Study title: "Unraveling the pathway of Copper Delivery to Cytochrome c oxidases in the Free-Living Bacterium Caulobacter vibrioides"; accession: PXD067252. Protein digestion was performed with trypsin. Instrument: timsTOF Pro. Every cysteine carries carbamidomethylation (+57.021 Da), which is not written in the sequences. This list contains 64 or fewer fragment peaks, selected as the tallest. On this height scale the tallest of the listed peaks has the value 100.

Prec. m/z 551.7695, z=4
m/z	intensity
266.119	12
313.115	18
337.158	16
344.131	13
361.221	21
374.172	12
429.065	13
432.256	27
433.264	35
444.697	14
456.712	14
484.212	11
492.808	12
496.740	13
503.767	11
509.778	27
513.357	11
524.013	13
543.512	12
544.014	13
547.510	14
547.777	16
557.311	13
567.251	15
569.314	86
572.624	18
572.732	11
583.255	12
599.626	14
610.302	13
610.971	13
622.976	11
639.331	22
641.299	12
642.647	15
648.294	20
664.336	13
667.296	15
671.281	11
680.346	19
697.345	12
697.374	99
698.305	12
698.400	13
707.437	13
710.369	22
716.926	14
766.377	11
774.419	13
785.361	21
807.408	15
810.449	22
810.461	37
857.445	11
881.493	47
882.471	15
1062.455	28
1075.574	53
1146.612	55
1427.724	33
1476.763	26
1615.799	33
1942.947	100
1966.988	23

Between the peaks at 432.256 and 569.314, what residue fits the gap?
Gap: 137.058 | Match: histidine (H) | Residue mass: 137.059

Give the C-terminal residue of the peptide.
It is arginine (R).

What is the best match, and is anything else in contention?
GGFNNTHGAAMAGHAIQHAVSR [almost certain, 99%]

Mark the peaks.
y3 361.221; y4 432.256; y5 569.314; y6 697.374; y7 810.461; y8 881.493; y9++ 509.778; y10 1075.574; y11 1146.612; y12++ 639.331; y14++ 710.369; y15 1476.763; y16++ 807.408; y18+++ 610.302; y20+++ 697.345; y6-NH3 680.346; parent-NH3++++ 547.510

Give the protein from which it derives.
acetyl-CoA C-acyltransferase (CCNA_03575, A0A0H3CFB3), residues 20 to 41.

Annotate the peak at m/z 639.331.
The peak at m/z 639.331 belongs to y12++, i.e. the last 12 residues (MAGHAIQHAVSR), charge 2+.